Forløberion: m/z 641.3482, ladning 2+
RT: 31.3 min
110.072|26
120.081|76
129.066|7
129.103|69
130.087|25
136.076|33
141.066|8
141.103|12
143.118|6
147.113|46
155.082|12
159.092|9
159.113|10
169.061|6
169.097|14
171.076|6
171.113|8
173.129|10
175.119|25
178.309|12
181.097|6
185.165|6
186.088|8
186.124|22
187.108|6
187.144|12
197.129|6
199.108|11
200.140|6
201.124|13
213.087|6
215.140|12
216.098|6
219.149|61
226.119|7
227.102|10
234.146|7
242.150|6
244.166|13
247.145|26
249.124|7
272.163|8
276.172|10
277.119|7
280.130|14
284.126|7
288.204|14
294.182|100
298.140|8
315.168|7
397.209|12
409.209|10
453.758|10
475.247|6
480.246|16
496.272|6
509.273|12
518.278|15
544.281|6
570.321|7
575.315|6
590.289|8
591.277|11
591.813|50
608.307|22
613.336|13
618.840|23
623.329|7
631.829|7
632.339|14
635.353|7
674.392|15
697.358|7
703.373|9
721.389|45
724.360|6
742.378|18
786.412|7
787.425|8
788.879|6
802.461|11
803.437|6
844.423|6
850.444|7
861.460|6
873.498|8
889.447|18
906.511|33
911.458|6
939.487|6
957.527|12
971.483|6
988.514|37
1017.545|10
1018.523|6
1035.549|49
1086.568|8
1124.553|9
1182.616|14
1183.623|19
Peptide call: VFEK(cam)LQADFK, 90%
Modified residues: carbamidomethylation on K4
Monoisotopic mass: 1280.6765 Da
Mass error: +4.2 ppm
Intensity explained: 57%
Cleavages seen: 9 of 9
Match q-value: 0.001
Protein's organism: Homo sapiens
Order not shown by the fragments: none
Peak assignments:
mz,ion
294.18,y2
120.08,imm(F)
129.10,y1-H2O
219.15,a2
591.81,y9++
1035.55,y8
147.11,y1
721.39,y6
988.51,b8
906.51,y7
247.15,b2
130.09,y1-NH3
608.31,y5
1183.62,y9 M+1
480.25,y4
674.39,b5
518.28,y8++
1182.62,y9
632.34,precursor-H2O++
509.27,y8-H2O++
591.28,y5-NH3
276.17,y2-H2O
409.21,y3
453.76,y7++
1017.55,y8-H2O
703.37,y6-H2O
590.29,y5-H2O
315.17,int EK(cam)
249.12,int FE-CO
277.12,int FE
1018.52,y8-NH3
544.28,b4-NH3
971.48,b8-NH3
242.15,int LQ

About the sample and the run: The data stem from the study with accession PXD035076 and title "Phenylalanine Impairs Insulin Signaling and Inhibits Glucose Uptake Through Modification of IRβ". Species: Homo sapiens. Recorded for this sample: strain: HepG2; material: cells; genotype: ectopic expression of FLAG-tagged insulin receptor; extract: anti-FLAG immunoprecipitation of insulin receptor, on-bead trypsin digest. The peptides result from digestion with trypsin. Peptides were fragmented with HCD and the spectra were recorded on Orbitrap Fusion Lumos.